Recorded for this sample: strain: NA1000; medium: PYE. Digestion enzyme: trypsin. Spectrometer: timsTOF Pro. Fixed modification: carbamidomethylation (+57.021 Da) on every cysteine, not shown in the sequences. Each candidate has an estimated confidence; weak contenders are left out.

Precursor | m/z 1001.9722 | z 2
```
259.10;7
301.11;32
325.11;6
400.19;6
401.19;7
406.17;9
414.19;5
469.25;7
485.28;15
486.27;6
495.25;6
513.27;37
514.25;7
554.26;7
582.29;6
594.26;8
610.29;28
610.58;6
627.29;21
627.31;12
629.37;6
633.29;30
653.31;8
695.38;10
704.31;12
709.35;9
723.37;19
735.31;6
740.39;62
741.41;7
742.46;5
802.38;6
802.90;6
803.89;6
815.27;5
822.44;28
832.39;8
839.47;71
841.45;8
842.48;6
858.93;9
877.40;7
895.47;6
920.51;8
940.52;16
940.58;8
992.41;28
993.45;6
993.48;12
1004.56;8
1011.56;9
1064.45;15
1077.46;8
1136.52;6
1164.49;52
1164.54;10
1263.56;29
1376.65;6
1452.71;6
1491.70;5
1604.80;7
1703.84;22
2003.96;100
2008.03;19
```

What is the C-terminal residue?
Arginine [R].

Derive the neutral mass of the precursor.
The calculation (m/z − 1.00728) × 2 returns 2001.930 Da.

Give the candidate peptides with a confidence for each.
DGQVLNLVTACQAEDVDR - 0.85

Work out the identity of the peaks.
301.11 b3, 400.19 b4, 495.25 b5-H2O, 513.27 b5, 610.29 b6-NH3, 627.31 b6, 633.29 y5, 704.31 y6, 723.37 b7-NH3, 740.39 b7, 802.38 y14++, 822.44 b8-NH3, 832.39 y7, 839.47 b8, 940.52 b9, 992.41 y8, 993.48 precursor-NH3++, 1011.56 b10, 1164.49 y10, 1263.56 y11, 1376.65 y12